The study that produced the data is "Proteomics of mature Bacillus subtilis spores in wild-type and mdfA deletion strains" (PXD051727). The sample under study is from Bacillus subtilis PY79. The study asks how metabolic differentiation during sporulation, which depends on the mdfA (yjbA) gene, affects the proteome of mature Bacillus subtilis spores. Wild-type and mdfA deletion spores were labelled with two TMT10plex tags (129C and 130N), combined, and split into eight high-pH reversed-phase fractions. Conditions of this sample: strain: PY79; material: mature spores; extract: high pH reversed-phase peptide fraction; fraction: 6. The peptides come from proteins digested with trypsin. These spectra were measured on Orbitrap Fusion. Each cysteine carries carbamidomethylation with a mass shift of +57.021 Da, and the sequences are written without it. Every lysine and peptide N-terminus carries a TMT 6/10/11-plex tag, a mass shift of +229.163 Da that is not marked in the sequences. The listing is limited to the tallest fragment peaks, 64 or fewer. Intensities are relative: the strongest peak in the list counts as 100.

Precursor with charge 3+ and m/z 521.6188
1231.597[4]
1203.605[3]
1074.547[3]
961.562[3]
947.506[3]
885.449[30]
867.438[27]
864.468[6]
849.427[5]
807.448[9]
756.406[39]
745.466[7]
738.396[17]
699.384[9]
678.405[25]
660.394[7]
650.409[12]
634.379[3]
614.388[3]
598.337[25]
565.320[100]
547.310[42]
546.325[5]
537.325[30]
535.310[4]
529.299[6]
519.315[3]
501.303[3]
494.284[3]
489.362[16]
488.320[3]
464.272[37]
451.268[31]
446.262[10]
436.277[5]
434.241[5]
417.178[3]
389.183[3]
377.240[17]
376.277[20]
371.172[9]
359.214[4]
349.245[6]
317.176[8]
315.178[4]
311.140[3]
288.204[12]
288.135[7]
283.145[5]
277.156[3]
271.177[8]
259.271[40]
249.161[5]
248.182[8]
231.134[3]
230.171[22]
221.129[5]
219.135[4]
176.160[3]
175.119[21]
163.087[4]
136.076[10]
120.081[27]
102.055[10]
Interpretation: FSTIEGTFYLR
Match probability: 99%
PTMs: only the fixed ones
Elemental formula: C71[13C]4H112N15[15N]O20
Monoisotopic mass: 1561.8343 Da
Bonds covered: 10 of 10
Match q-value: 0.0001
Protein: Uncharacterized protein YlbA (ylbA, O34743)
Residues: 45-55
Organism: Bacillus subtilis
Neutral mass: 1561.835 Da
Assigned peaks: 102.06 -> Imm-E, 120.08 -> Imm-F, 136.08 -> Imm-Y, 175.12 -> y(1), 230.17 -> intact tag, 249.16 -> int(YL-CO), 271.18 -> y(2)-NH3, 277.16 -> int(YL), 283.15 -> int(FY-CO), 288.20 -> y(2), 311.14 -> int(FY), 349.25 -> a(1), 377.24 -> b(1), 434.24 -> y(3)-NH3, 436.28 -> a(2), 446.26 -> b(2)-H2O, 451.27 -> y(3), 464.27 -> b(2), 537.33 -> a(3), 547.31 -> b(3)-H2O, 565.32 -> b(3), 598.34 -> y(4), 650.41 -> a(4), 660.39 -> b(4)-H2O, 678.41 -> b(4), 699.38 -> y(5), 738.40 -> y(6)-H2O, 756.41 -> y(6), 807.45 -> b(5), 864.47 -> b(6), 867.44 -> y(7)-H2O, 885.45 -> y(7), 947.51 -> b(7)-H2O